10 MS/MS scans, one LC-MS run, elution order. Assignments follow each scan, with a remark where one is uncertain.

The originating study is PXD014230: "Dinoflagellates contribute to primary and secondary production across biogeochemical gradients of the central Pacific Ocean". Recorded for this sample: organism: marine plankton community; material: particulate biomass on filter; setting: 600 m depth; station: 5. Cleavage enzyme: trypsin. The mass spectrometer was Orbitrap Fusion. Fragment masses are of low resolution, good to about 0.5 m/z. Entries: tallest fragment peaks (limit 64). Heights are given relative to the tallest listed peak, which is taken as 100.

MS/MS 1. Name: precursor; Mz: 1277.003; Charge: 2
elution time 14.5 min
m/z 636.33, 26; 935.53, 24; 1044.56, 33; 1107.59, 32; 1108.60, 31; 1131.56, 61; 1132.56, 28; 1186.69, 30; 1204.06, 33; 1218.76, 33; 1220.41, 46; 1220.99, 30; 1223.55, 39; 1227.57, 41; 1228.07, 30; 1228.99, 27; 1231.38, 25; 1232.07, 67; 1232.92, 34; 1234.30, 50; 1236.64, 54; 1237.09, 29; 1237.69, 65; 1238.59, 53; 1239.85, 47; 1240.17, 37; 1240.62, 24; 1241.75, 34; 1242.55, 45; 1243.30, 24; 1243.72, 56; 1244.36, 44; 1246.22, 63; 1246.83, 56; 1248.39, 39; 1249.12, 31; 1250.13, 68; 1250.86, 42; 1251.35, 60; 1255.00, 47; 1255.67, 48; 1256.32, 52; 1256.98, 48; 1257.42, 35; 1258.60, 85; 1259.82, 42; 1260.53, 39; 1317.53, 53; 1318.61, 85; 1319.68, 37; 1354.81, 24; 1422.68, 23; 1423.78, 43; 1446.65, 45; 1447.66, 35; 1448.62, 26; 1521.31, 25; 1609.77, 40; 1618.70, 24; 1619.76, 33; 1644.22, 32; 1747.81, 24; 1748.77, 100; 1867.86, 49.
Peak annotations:
* 1131.56 = y10+
* 1260.53 = y11+
* 1317.53 = y12+
* 1446.65 = y13+
* 1618.70 = y15+
* 1747.81 = y16+
* 636.33 = b5+
* 935.53 = b8+
* 1107.59 = b10+
* 1236.64 = b11+
* 1422.68 = b13+
* 1132.56 = y10+ isotope
* 1447.66 = y13+ isotope
Candidates, best first:
1. DYEEVGIETAEGEGEEEGYGDEF - 90%
Calculated mass: 2551.9874 Da
Measured neutral mass: 2551.991 Da

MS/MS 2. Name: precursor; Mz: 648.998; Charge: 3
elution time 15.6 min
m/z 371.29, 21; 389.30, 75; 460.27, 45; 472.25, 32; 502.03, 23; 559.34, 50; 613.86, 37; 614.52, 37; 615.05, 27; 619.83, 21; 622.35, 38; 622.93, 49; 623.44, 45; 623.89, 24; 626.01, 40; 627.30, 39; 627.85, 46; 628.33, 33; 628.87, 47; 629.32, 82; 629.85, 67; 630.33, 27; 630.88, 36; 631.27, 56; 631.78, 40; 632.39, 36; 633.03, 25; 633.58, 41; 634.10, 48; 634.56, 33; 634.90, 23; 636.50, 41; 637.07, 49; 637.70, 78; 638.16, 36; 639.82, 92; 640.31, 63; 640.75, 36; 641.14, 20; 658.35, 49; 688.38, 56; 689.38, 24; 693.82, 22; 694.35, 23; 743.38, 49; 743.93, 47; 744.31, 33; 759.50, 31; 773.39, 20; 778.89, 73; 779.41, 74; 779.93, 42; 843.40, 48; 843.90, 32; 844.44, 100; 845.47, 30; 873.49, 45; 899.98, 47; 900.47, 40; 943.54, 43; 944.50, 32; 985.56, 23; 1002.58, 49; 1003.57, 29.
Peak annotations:
* 389.30 = y3+
* 460.27 = y4+
* 688.38 = y6+
* 759.50 = y7+
* 873.49 = y8+
* 1002.58 = y9+
* 502.03 = y9++
* 658.35 = b6+
* 773.39 = b7+
* 844.44 = b8+
* 943.54 = b9+
* 472.25 = b9++
* 629.32 = b12++
* 743.38 = b14++
* 778.89 = b15++
* 843.40 = b16++
* 899.98 = b17++
* 371.29 = y3-H2O+
* 559.34 = y5+ or b5+
* 693.82 = b13++ or y13++
* 689.38 = y6+ isotope
* 845.47 = b8+ isotope
* 944.50 = b9+ isotope
* 1003.57 = y9+ isotope
Candidates, best first:
1. TQDTLVDAVENAEVAEIK - 99%
Calculated mass: 1943.9688 Da
Measured neutral mass: 1943.972 Da

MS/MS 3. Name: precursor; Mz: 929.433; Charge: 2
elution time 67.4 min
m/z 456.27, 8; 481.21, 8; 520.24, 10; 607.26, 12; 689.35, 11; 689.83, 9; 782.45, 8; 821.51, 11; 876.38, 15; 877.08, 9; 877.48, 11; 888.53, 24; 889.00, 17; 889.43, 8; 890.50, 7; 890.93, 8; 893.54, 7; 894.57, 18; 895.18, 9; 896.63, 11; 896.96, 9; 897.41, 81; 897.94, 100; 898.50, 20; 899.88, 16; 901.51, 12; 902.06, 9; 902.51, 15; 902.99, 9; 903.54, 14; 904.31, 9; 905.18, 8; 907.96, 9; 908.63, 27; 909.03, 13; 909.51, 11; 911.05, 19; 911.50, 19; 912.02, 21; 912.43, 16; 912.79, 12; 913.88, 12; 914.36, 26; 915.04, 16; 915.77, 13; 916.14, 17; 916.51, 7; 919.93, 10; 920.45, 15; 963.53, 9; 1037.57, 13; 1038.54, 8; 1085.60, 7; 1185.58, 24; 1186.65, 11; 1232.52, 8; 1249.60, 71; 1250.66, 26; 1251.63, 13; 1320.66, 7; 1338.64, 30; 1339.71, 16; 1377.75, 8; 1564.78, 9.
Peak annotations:
* 520.24 = y4+
* 607.26 = y5+
* 908.63 = y8+
* 1249.60 = y11+
* 1377.75 = y12+
* 782.45 = y14++
* 481.21 = b4+
* 1338.64 = b12+
* 1564.78 = b14+
* 1232.52 = y11-NH3+
* 1320.66 = b12-H2O+
* 689.35 = b6-NH3+ or y12++
* 821.51 = y7+ or b7+
* 1037.57 = y9+ or b9+
* 920.45 = precursor-H2O++
* 1250.66 = y11+ isotope
* 1339.71 = b12+ isotope
Candidates, best first:
1. FFADKPDESTLSPEM[Oxidation]K - 99%
Calculated mass: 1856.8502 Da
Measured neutral mass: 1856.851 Da

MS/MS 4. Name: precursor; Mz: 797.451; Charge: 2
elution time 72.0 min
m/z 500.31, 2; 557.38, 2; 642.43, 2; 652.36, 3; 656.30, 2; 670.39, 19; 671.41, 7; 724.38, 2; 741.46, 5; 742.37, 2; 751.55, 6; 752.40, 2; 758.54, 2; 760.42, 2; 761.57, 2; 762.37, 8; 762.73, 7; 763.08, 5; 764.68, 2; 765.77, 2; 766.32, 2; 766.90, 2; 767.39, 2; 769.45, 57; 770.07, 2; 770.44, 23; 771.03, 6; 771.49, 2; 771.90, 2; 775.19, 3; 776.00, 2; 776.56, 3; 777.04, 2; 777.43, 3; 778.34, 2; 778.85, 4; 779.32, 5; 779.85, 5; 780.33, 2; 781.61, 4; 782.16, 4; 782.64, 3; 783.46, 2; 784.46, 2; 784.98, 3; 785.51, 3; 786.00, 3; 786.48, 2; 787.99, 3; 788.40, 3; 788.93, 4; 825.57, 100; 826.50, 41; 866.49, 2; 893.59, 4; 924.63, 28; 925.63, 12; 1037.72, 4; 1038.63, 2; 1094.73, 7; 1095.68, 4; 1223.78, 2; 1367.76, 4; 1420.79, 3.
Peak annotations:
* 825.57 = y9+
* 1094.73 = y12+
* 1223.78 = y13+
* 500.31 = b5+
* 769.45 = b8+
* 866.49 = b9+
* 751.55 = b8-H2O+
* 741.46 = a8+
* 752.40 = b8-H2O+ isotope
* 826.50 = y9+ isotope
* 1095.68 = y12+ isotope
Candidates, best first:
1. AAVEEGVLPGGGVALVR - 60%
2. none of these - 40%
Measured neutral mass: 1592.887 Da

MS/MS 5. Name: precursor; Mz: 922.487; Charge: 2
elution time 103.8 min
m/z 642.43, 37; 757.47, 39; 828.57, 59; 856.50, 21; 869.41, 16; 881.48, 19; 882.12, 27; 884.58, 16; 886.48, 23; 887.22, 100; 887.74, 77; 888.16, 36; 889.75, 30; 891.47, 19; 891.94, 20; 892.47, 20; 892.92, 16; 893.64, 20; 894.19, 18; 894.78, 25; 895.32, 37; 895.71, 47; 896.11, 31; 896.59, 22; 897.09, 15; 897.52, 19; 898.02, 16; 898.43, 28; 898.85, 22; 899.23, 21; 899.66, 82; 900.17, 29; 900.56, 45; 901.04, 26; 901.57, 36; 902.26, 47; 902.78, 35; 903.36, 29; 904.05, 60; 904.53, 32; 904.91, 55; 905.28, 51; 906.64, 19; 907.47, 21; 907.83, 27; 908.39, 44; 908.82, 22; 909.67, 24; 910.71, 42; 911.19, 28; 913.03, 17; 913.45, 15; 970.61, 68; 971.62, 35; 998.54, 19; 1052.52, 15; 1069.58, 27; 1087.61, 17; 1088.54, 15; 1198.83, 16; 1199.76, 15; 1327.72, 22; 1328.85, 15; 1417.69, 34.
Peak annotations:
* 642.43 = y6+
* 757.47 = y7+
* 828.57 = y8+
* 899.66 = y9+
* 970.61 = y10+
* 1198.83 = y12+
* 1327.72 = y13+
* 1087.61 = b12+
* 856.50 = b9-H2O+
* 998.54 = b11-H2O+
* 1069.58 = b12-H2O+
* 913.45 = precursor-H2O++
* 971.62 = y10+ isotope
* 1199.76 = y12+ isotope
* 1328.85 = y13+ isotope
Candidates, best first:
1. TGGTSIEDIAAADPTAIIK - 90%
Calculated mass: 1842.9575 Da
Measured neutral mass: 1842.959 Da

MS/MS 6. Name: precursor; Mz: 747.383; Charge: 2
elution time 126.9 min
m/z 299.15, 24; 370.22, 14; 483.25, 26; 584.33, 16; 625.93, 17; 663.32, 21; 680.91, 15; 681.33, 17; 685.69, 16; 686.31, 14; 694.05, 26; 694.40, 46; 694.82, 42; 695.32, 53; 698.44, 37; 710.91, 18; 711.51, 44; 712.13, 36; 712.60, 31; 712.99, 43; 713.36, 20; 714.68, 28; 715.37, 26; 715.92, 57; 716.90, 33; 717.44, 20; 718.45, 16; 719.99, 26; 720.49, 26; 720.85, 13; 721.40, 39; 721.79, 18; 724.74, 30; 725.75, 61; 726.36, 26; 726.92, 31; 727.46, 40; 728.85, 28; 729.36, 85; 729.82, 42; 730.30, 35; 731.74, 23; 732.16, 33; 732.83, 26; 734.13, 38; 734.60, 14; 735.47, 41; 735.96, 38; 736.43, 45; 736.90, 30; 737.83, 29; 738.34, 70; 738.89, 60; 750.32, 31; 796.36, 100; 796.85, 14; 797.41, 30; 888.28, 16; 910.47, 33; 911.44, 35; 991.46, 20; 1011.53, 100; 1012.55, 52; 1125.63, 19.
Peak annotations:
* 796.36 = y7+
* 910.47 = y8+
* 1011.53 = y9+
* 712.13 = y13++
* 299.15 = b3+
* 370.22 = b4+
* 483.25 = b5+
* 584.33 = b6+
* 698.44 = b7+
* 681.33 = b7-NH3+ or y6-H2O+
* 738.34 = precursor-H2O++
* 1012.55 = y9+ isotope
Candidates, best first:
1. AINALTNPSTNSYK - 45%
2. ALNAITNPSTNSYK - 45%
Measured neutral mass: 1492.751 Da

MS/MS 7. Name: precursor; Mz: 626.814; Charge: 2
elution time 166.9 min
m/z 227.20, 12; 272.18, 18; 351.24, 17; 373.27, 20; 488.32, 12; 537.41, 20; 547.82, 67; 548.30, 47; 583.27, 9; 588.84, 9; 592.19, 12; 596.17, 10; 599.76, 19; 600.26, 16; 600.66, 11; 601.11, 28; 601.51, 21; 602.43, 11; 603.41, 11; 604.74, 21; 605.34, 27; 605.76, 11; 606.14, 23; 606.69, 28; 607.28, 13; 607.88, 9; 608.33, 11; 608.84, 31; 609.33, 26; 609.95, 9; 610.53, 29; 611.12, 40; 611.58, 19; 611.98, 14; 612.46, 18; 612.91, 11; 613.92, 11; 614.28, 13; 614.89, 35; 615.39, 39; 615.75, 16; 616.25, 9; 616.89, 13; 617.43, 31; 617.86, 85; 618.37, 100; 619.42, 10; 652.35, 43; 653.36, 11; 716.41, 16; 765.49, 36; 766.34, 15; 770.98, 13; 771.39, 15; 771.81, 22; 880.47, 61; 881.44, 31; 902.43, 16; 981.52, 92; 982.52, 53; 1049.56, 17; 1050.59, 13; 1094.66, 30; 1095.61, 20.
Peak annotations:
* 351.24 = y3+
* 537.41 = y4+
* 652.35 = y5+
* 765.49 = y6+
* 880.47 = y7+
* 981.52 = y8+
* 1094.66 = y9+
* 547.82 = y9++
* 272.18 = b3+
* 373.27 = b4+
* 488.32 = b5+
* 601.51 = b6+
* 716.41 = b7+
* 902.43 = b8+
* 1049.56 = b9+
* 583.27 = b6-H2O+ or y10++
* 617.86 = precursor-H2O++
* 653.36 = y5+ isotope
* 766.34 = y6+ isotope
* 881.44 = y7+ isotope
* 982.52 = y8+ isotope
* 1050.59 = b9+ isotope
* 1095.61 = y9+ isotope
Candidates, best first:
1. SALTDLDWFGK - 99%
Calculated mass: 1251.6136 Da
Measured neutral mass: 1251.613 Da

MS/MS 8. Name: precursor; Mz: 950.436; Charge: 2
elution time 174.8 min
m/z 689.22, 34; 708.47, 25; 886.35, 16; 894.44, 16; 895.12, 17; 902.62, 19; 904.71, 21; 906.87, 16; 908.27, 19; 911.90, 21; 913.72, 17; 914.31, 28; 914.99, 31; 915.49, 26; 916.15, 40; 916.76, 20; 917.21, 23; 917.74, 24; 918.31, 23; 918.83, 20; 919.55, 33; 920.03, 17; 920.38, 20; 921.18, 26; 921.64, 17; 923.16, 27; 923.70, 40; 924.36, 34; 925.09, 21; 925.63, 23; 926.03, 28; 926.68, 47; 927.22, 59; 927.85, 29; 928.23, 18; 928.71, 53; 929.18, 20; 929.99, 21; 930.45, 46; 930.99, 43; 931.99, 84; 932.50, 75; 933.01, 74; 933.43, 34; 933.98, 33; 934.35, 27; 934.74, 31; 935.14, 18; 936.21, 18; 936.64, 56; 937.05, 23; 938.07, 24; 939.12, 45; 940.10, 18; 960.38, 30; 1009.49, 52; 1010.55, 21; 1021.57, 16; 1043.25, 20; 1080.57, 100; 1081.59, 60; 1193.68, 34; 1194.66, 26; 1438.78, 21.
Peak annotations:
* 708.47 = y6+
* 894.44 = y7+
* 1009.49 = y8+
* 1080.57 = y9+
* 1193.68 = y10+
* 689.22 = b6-H2O+
* 1010.55 = y8+ isotope
* 1081.59 = y9+ isotope
* 1194.66 = y10+ isotope
Candidates, best first:
1. EEGFDEIADWFETLAK - 90%
Calculated mass: 1898.8574 Da
Measured neutral mass: 1898.857 Da

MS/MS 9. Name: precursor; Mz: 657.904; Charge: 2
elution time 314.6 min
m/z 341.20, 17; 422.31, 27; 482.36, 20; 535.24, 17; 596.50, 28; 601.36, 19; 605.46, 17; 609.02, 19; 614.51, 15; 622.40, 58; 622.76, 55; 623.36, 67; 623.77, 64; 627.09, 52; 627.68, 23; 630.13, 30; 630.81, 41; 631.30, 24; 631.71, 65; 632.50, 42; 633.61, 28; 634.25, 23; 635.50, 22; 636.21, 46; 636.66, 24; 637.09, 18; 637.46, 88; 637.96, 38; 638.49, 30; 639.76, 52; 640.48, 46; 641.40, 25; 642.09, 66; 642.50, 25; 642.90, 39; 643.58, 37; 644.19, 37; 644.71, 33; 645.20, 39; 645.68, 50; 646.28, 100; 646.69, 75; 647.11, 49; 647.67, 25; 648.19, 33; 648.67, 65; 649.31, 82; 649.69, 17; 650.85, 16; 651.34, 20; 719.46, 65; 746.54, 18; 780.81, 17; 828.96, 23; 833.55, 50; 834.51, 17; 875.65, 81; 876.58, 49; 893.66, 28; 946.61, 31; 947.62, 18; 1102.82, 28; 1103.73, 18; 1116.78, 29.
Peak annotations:
* 535.24 = y5+
* 719.46 = y7+
* 875.65 = y9+
* 1102.82 = y12+
* 596.50 = b7+
* 893.66 = b10+
* 422.31 = y4+ or b5-H2O+
* 649.31 = precursor-H2O++
* 876.58 = y9+ isotope
* 1103.73 = y12+ isotope
Candidates, best first:
1. VLGGLGVAIISTSK - 90%
Calculated mass: 1313.7919 Da
Measured neutral mass: 1313.793 Da

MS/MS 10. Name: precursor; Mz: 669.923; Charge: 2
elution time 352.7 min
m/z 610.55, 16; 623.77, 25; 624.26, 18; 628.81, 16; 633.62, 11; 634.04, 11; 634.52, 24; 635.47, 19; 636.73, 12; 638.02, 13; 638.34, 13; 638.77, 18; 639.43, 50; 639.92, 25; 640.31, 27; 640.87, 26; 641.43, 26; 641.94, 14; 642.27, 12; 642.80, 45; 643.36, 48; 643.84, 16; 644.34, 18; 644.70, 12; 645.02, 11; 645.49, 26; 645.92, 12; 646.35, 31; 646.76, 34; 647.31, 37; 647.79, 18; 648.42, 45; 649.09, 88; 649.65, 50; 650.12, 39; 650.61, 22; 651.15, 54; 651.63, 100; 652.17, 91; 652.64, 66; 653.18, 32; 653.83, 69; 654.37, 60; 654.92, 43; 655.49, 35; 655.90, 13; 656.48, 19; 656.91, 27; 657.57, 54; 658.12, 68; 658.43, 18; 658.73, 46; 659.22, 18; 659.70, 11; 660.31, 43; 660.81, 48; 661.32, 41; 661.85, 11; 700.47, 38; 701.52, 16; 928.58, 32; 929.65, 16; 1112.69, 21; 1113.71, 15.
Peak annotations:
* 643.36 = y7+
* 700.47 = y8+
* 928.58 = y10+
* 1112.69 = y12+
* 639.43 = b6+
* 660.81 = precursor-H2O++
* 701.52 = y8+ isotope
* 929.65 = y10+ isotope
* 1113.71 = y12+ isotope
Candidates, best first:
1. LIALDLGALIAGAK - 90%
Calculated mass: 1337.8282 Da
Measured neutral mass: 1337.831 Da